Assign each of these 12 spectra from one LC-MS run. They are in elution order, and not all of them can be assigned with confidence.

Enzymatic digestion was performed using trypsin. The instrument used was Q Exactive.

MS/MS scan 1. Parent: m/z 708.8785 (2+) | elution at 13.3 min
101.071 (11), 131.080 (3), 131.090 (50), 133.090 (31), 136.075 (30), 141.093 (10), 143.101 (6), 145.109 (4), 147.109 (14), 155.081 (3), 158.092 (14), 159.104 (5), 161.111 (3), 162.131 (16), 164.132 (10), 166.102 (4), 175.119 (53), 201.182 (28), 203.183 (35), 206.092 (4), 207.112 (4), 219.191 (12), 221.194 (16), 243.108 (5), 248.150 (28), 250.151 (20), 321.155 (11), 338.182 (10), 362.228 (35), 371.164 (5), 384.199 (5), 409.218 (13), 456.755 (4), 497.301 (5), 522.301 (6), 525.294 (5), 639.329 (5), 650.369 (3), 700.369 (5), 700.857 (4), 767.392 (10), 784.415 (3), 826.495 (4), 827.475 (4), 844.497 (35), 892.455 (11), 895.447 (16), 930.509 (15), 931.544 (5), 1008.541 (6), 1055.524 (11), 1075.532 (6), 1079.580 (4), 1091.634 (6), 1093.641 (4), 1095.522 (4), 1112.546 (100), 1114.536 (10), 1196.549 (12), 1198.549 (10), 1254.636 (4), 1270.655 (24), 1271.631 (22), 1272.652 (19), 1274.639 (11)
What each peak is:
175.119,y(1)
338.182,y(2)
409.218,y(3)
522.301,y(4)
650.369,y(5)
892.455,y(7)
1055.524,y(8)
362.228,b(1)
525.294,b(2)
639.329,b(3)
767.392,b(4)
895.447,b(5)
1008.541,b(6)
1079.580,b(7)
158.092,y(1)-NH3
321.155,y(2)-NH3
497.301,a(2)
700.369,parent-NH3 2+
371.164,internal NQQ
101.071,imm Q
136.075,imm Y
Best match: (itraq8)-GYNQQLAYR, 0.99
Elemental formula: C56[13C]7H97N18[15N]O18
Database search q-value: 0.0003
Measured neutral mass: 1415.742 Da

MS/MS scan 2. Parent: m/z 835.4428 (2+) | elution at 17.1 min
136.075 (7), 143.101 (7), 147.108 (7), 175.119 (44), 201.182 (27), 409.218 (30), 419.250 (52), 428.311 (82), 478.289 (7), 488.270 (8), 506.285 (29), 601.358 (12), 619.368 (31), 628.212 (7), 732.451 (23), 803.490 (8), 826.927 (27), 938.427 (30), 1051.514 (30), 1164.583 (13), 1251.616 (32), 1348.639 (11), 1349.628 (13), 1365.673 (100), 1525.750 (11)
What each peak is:
175.119,y(1)
938.427,y(7)
1051.514,y(8)
1164.583,y(9)
1251.616,y(10)
419.250,b(2)
506.285,b(3)
619.368,b(4)
732.451,b(5)
488.270,b(3)-H2O
601.358,b(4)-H2O
478.289,a(3)
826.927,parent-NH3 2+
Best match: (itraq8)-GGSLIEAFETWR, 0.90
Elemental formula: C69[13C]7H116N19[15N]O22
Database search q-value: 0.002
Measured neutral mass: 1668.871 Da

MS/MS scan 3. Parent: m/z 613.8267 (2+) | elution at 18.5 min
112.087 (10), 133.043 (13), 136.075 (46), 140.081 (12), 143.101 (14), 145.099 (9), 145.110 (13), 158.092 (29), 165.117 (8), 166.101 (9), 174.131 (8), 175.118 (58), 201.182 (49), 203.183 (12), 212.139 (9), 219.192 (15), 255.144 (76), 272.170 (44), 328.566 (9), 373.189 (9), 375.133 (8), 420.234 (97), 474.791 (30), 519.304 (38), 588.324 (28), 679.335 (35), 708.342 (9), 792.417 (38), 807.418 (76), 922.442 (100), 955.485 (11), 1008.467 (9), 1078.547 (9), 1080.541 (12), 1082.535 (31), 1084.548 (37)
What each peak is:
175.118,y(1)
272.170,y(2)
708.342,y(5)
807.418,y(6)
420.234,b(1)
519.304,b(2)
679.335,b(3)
792.417,b(4)
955.485,b(5)
158.092,y(1)-NH3
255.144,y(2)-NH3
373.189,internal VC(cam)L
112.087,imm R-NH3
133.043,imm C(cam)
136.075,imm Y
Best match: (itraq8)-DVC(cam)LYPR, 0.99
Elemental formula: C47[13C]7H87N14[15N]O15S
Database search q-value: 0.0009
Measured neutral mass: 1225.639 Da

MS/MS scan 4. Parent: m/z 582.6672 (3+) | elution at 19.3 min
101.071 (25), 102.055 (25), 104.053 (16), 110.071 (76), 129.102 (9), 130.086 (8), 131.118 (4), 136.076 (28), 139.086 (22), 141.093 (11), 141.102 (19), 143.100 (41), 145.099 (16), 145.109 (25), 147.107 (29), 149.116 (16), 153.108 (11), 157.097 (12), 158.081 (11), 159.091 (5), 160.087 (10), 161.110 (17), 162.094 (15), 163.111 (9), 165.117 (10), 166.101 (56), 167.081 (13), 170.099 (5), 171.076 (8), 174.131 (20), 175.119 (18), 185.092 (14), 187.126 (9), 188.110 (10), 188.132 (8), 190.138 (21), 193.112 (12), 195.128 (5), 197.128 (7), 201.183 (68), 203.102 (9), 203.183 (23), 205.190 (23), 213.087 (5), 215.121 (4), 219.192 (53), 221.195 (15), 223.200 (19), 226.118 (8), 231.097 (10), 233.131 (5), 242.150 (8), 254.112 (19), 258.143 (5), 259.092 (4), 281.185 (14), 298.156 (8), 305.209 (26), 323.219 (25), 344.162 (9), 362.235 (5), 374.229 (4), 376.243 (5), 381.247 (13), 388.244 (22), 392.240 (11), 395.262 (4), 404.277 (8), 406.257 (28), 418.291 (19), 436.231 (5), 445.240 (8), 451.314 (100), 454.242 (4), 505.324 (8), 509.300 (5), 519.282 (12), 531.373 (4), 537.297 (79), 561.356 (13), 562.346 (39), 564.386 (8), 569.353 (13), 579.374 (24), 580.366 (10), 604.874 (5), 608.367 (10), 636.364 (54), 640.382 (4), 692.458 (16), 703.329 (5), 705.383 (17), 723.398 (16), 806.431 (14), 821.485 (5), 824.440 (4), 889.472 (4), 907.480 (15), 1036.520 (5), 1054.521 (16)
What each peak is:
451.314,y(1)
579.374,y(2)
692.458,y(3)
821.485,y(4)
406.257,b(1)
537.297,b(2)
636.364,b(3)
723.398,b(4)
824.440,b(5)
1054.521,b(7)
562.346,y(2)-NH3
519.282,b(2)-H2O
705.383,b(4)-H2O
806.431,b(5)-H2O
907.480,b(6)-H2O
1036.520,b(7)-H2O
509.300,a(2)
608.367,a(3)
101.071,imm Q
102.055,imm E
104.053,imm M
305.209,cleaved tag
Best match: (itraq8)-TMVSTTELQK(itraq8), 0.99
Elemental formula: C61[13C]14H132N18[15N]2O24S
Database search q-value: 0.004
Measured neutral mass: 1744.980 Da

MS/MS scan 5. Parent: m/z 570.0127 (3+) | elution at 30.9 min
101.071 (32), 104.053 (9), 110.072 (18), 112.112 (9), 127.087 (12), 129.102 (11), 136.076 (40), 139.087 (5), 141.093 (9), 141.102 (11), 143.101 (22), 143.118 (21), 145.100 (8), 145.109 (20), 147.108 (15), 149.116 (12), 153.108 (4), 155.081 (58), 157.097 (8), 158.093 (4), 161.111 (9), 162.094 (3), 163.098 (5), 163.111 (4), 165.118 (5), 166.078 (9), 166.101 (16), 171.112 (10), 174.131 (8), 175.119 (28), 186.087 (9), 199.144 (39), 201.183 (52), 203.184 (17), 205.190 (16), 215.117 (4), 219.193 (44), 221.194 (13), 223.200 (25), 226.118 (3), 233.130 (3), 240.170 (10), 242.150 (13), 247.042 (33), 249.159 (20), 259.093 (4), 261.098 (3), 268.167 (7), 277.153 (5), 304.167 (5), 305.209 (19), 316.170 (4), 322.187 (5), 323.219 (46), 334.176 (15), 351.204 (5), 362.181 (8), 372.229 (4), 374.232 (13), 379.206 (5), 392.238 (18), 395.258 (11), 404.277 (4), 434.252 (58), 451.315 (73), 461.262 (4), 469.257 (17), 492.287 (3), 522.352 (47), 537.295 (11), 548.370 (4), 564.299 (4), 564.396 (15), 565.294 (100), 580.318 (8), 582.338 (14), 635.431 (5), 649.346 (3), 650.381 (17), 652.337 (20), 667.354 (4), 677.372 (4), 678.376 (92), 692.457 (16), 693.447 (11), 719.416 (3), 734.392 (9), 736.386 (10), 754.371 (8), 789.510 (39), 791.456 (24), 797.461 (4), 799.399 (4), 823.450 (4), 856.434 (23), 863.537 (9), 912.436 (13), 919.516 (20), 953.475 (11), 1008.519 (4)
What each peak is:
451.315,y(1)
522.352,y(2)
635.431,y(3)
692.457,y(4)
789.510,y(5)
395.258,y(5) 2+
434.252,b(1)
565.294,b(2)
678.376,b(3)
791.456,b(4)
919.516,b(5)
537.295,a(2)
650.381,a(3)
242.150,internal GIA
101.071,imm Q
104.053,imm M
305.209,cleaved tag
Best match: (itraq8)-EMIIQPGIAK(itraq8), 0.99
Elemental formula: C63[13C]14H134N18[15N]2O20S
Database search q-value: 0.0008
Measured neutral mass: 1707.016 Da

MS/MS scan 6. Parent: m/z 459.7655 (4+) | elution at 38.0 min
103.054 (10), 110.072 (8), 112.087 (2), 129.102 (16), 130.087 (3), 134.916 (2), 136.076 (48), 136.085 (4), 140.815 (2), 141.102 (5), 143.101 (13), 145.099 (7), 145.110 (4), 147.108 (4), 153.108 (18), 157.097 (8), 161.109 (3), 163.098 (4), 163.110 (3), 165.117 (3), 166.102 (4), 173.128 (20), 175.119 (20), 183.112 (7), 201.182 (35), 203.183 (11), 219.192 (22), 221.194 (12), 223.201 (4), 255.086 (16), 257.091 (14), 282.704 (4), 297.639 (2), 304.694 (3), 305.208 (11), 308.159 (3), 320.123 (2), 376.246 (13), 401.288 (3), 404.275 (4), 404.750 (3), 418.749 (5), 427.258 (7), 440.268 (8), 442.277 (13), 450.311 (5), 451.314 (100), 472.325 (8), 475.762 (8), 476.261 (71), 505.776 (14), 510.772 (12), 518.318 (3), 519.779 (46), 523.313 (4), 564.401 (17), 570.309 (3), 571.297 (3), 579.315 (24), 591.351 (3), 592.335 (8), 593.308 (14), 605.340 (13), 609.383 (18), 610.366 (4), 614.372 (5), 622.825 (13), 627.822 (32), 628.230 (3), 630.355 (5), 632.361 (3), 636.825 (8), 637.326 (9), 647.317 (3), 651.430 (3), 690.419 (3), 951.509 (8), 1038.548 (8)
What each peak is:
451.314,y(1)
564.401,y(2)
282.704,y(2) 2+
651.430,y(3)
304.694,b(2) 2+
418.749,b(4) 2+
951.509,b(5)
476.261,b(5) 2+
1038.548,b(6)
519.779,b(6) 2+
593.308,b(7) 2+
636.825,b(8) 2+
591.351,b(2)-NH3
690.419,b(3)-NH3
510.772,b(6)-H2O 2+
627.822,b(8)-H2O 2+
112.087,imm R-NH3
637.326,b(8) 2+ iso1
Best match: (itraq8)-FRVEDSFSLK(itraq8), 0.99
Elemental formula: C70[13C]14H134N20[15N]2O23
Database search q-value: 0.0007
Measured neutral mass: 1835.033 Da

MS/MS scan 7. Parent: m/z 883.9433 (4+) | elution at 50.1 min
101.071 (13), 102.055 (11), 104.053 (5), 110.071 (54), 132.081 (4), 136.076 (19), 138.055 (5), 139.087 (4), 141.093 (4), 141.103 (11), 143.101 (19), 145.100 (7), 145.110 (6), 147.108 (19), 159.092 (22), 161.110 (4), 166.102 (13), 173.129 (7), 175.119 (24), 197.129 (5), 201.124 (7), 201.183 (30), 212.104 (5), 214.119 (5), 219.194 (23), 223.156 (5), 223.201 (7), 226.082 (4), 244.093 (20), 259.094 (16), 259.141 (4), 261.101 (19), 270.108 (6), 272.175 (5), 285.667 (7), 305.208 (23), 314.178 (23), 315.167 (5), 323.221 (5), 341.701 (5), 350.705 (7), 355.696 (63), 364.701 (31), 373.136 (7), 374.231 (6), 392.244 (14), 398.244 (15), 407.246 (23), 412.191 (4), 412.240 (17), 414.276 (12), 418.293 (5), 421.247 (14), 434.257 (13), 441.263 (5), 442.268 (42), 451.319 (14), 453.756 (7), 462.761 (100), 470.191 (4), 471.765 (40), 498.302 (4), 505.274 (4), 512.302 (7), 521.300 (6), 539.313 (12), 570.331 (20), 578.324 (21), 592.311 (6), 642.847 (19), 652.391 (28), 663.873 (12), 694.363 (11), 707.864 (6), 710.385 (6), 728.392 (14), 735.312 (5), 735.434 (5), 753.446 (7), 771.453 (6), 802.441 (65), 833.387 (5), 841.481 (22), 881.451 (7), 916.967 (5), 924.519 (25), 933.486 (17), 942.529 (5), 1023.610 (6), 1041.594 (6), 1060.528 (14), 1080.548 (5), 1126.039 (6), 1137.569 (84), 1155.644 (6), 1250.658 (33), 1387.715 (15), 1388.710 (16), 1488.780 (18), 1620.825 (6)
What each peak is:
175.119,y(1)
505.274,y(4)
592.311,y(5)
802.441,y(7)
933.486,y(8)
1080.548,y(9)
1137.569,y(10)
1250.658,y(11)
1387.715,y(12)
694.363,y(12) 2+
1488.780,y(13)
881.451,y(16) 2+
916.967,y(17) 2+
1060.528,y(20) 2+
442.268,b(1)
570.331,b(2)
285.667,b(2) 2+
314.178,b(3) 2+
728.392,b(4)
364.701,b(4) 2+
841.481,b(5)
421.247,b(5) 2+
942.529,b(6)
471.765,b(6) 2+
1041.594,b(7)
521.300,b(7) 2+
1155.644,b(8)
578.324,b(8) 2+
642.847,b(9) 2+
259.141,y(2)-NH3
710.385,b(4)-H2O
355.696,b(4)-H2O 2+
412.240,b(5)-H2O 2+
924.519,b(6)-H2O
462.761,b(6)-H2O 2+
512.302,b(7)-H2O 2+
414.276,a(1)
173.129,internal TV-CO
201.124,internal TV
214.119,internal VN
226.082,internal NE-H2O
244.093,internal NE
259.094,internal EE
315.167,internal TVN
373.136,internal NEE
101.071,imm Q
102.055,imm E
104.053,imm M
110.071,imm H
1388.710,y(12) iso1
Best match: (itraq8)-HQGTITVNEEGTEAAAMTHIGFMPLSTQTR, 0.99
Elemental formula: C143[13C]7H242N43[15N]O50S2
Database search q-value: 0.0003
Measured neutral mass: 3531.744 Da

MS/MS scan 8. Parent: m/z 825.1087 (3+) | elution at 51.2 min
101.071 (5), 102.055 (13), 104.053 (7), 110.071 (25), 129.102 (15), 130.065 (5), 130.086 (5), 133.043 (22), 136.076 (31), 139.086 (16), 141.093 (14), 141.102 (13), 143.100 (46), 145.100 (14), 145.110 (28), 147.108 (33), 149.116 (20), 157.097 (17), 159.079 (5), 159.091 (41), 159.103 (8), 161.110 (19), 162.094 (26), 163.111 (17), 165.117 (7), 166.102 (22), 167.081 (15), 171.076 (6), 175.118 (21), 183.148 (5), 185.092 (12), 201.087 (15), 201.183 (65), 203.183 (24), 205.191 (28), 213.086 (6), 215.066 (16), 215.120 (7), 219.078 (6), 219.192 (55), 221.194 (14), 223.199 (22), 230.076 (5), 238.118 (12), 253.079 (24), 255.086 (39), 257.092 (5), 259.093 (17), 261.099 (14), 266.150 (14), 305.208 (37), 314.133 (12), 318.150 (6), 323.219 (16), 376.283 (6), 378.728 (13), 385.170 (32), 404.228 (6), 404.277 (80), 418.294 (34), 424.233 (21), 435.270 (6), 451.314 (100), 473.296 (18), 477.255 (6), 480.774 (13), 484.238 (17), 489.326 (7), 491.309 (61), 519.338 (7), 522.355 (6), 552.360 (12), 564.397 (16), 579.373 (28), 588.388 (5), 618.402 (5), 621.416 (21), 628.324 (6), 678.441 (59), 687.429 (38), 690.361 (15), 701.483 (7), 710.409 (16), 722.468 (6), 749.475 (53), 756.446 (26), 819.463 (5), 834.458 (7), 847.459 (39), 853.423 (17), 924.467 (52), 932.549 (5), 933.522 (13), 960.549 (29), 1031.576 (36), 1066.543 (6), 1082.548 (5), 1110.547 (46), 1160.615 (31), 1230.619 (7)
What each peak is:
451.314,y(1)
564.397,y(2)
621.416,y(3)
678.441,y(4)
749.475,y(5)
404.277,b(1)
491.309,b(2)
687.429,b(4)
847.459,b(5)
960.549,b(6)
1031.576,b(7)
1160.615,b(8)
473.296,b(2)-H2O
376.283,a(1)
819.463,a(5)
932.549,a(6)
102.055,imm E
133.043,imm C(cam)
305.208,cleaved tag
Best match: (itraq8)-VSPVC(cam)LAETSDNFAGGLK(itraq8), 0.99
Elemental formula: C94[13C]14H177N27[15N]2O34S
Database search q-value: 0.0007
Measured neutral mass: 2472.304 Da

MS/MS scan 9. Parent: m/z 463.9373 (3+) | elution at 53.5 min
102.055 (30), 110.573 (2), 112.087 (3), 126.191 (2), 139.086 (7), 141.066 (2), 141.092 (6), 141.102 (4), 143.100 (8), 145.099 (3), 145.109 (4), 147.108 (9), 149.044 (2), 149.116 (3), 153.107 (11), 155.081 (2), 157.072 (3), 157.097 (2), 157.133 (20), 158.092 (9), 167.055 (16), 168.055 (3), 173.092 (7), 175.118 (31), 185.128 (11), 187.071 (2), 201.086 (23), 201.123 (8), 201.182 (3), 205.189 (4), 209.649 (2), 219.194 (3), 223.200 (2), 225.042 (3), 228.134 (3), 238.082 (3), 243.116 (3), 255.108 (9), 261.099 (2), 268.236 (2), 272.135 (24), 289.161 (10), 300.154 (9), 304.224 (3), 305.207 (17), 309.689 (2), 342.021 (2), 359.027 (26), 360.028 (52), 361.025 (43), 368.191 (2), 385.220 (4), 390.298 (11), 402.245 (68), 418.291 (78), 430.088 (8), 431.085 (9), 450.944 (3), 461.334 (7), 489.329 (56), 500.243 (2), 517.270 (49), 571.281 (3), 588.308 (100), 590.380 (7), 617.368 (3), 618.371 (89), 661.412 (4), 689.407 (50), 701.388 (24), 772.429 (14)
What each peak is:
175.118,y(1)
289.161,y(2)
402.245,y(3)
517.270,y(4)
701.388,y(6)
772.429,y(7)
418.291,b(1)
489.329,b(2)
618.371,b(3)
689.407,b(4)
158.092,y(1)-NH3
272.135,y(2)-NH3
385.220,y(3)-NH3
500.243,y(4)-NH3
390.298,a(1)
461.334,a(2)
590.380,a(3)
661.412,a(4)
157.133,internal AL-CO
173.092,internal AE-CO
185.128,internal AL
201.086,internal AE
228.134,internal LN
300.154,internal ALD
102.055,imm E
112.087,imm R-NH3
Best match: (itraq8)-LAEAALDLNR, 0.35; else (itraq8)-LAEAADLLNR, 0.35; else anything else, 0.30
These differ by one swap of neighbours.
Measured neutral mass: 1388.790 Da

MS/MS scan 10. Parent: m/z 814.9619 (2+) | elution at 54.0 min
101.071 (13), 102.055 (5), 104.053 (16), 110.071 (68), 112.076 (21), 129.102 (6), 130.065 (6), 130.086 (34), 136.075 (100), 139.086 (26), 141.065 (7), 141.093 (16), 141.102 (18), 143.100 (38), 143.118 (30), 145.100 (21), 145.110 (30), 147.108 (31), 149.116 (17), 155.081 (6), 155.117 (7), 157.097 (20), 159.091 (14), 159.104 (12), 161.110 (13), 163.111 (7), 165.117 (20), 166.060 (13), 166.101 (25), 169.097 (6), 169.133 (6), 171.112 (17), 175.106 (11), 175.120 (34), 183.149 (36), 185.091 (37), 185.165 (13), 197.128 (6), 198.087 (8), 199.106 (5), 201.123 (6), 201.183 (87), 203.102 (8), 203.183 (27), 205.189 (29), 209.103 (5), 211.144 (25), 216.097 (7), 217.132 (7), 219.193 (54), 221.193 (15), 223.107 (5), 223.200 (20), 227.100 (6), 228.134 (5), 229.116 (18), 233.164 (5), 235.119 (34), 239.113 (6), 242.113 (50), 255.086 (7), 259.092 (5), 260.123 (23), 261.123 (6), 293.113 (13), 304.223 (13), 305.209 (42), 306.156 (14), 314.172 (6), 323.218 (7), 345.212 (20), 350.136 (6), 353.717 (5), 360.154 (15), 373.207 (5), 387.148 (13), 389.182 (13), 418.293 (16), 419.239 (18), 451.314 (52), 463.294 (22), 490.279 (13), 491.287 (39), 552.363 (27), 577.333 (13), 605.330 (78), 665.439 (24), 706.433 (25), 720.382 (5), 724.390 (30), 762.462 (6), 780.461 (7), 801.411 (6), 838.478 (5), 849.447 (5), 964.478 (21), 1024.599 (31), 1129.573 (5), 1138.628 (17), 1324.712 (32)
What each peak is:
451.314,y(1)
552.363,y(2)
665.439,y(3)
780.461,y(4)
1024.599,y(6)
1138.628,y(7)
491.287,b(1)
605.330,b(2)
849.447,b(4)
964.478,b(5)
762.462,y(4)-H2O
463.294,a(1)
577.333,a(2)
159.091,imm W
305.209,cleaved tag
Best match: (itraq8)-WNPFDLTK(itraq8), 0.98
Elemental formula: C63[13C]14H117N17[15N]2O19
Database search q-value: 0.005
Measured neutral mass: 1627.909 Da

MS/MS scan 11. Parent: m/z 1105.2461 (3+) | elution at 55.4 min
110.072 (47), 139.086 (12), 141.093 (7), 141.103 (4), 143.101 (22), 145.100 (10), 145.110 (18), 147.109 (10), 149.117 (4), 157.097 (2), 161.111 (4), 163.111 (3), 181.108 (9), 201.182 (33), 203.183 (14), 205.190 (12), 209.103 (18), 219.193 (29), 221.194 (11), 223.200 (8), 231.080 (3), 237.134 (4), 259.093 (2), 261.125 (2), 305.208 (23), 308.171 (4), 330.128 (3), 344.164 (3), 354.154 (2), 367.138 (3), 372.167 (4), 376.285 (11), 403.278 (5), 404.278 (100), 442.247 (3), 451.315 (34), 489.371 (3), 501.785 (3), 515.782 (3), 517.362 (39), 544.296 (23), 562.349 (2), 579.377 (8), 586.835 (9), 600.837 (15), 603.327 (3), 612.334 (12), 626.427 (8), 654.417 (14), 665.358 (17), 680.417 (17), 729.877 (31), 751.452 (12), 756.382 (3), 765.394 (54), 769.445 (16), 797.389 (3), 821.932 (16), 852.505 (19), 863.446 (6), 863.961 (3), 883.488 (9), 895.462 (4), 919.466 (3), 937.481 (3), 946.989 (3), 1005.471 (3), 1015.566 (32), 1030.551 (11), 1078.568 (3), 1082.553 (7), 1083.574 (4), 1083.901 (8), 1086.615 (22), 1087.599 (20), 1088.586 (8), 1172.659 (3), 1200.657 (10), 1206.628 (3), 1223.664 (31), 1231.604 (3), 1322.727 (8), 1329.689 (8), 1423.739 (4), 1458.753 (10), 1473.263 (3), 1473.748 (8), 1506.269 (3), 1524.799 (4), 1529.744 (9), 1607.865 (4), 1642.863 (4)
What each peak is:
451.315,y(1)
579.377,y(2)
680.417,y(3)
751.452,y(4)
852.505,y(5)
1015.566,y(6)
1086.615,y(7)
1223.664,y(8)
612.334,y(8) 2+
1322.727,y(9)
1524.799,y(11)
404.278,b(1)
517.362,b(2)
654.417,b(3)
769.445,b(4)
883.488,b(5)
442.247,b(5) 2+
1030.551,b(6)
515.782,b(6) 2+
544.296,b(7) 2+
1200.657,b(8)
600.837,b(8) 2+
1329.689,b(9)
665.358,b(9) 2+
1458.753,b(10)
729.877,b(10) 2+
765.394,b(11) 2+
1642.863,b(12)
821.932,b(12) 2+
895.462,b(13) 2+
1231.604,b(19) 2+
562.349,y(2)-NH3
1206.628,y(8)-NH3
603.327,y(8)-H2O 2+
1607.865,y(12)-CH4SO
756.382,b(11)-H2O 2+
937.481,b(14)-NH3 2+
376.285,a(1)
489.371,a(2)
626.427,a(3)
1172.659,a(8)
181.108,internal HA-CO
209.103,internal HA
237.134,internal VH
259.093,internal EE
261.125,internal LM(ox)
308.171,internal VHA
330.128,internal EEA
372.167,internal HAY
110.072,imm H
305.208,cleaved tag
Best match: (itraq8)-VIHDNFGIEEALM(ox)TTVHAYTATQK(itraq8), 0.99
Elemental formula: C133[13C]14H233N37[15N]2O45S
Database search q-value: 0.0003
Measured neutral mass: 3312.716 Da

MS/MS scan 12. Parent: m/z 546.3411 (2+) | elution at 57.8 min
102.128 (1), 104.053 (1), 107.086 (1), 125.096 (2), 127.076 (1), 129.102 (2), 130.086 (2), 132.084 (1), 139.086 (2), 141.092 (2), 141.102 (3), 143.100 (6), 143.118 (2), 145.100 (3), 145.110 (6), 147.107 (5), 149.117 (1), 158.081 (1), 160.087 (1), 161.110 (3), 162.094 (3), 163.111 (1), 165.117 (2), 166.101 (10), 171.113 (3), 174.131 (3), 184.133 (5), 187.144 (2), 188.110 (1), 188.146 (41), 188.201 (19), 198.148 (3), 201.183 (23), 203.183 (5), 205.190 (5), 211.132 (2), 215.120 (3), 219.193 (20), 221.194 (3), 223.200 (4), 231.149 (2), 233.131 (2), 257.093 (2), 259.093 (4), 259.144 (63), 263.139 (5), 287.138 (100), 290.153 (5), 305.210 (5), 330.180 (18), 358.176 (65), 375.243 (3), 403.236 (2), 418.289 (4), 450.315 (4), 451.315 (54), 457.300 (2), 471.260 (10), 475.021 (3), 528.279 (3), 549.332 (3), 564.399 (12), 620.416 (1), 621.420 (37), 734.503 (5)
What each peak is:
451.315,y(1)
564.399,y(2)
621.420,y(3)
734.503,y(4)
358.176,b(3)
471.260,b(4)
528.279,b(5)
330.180,a(3)
305.210,cleaved tag
Best match: (ac)-PAFLGLK(itraq8), 0.90
Elemental formula: C46[13C]7H86N11[15N]O12
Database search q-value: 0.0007
Measured neutral mass: 1090.668 Da